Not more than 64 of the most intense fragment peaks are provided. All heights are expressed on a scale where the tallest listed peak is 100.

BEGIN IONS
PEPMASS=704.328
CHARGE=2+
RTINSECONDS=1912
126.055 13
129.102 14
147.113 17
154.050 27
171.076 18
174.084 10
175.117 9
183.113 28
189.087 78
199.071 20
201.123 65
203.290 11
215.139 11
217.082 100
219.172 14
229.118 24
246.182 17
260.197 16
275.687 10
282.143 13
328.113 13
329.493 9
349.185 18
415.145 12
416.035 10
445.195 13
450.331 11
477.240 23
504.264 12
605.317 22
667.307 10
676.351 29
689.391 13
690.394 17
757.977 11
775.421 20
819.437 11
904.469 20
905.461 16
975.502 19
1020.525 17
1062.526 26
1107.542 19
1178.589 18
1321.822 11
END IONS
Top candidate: SEESAEVATEEVK
Match confidence: near certain, 99%
Lower-ranked matches: none in contention
Formula: C57H94N14O27
Calculated monoisotopic mass: 1406.6413 Da
Share of listed intensity explained: 56%
Bond coverage: 10 of 12
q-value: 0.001
Measured neutral mass: 1406.641 Da
Termini: one end was not made by the enzyme
Peak assignments:
217.082,b2
189.087,a2
201.123,int EV-CO
676.351,y6
1062.526,y10
229.118,int EV
605.317,y5
904.469,y8
199.071,b2-H2O
775.421,y7
975.502,y9
246.182,y2
147.113,y1
129.102,y1-H2O
328.113,b3-H2O
504.264,y4
415.145,b4-H2O

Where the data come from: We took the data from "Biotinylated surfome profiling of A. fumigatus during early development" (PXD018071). Material from Aspergillus fumigatus CEA10 was analysed. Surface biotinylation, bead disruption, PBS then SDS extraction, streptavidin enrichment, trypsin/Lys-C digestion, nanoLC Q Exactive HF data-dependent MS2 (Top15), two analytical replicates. Sample details: strain: CEA10; extract: SDS buffer extract. Peptides were produced with trypsin as the protease. The instrument used was Q Exactive HF.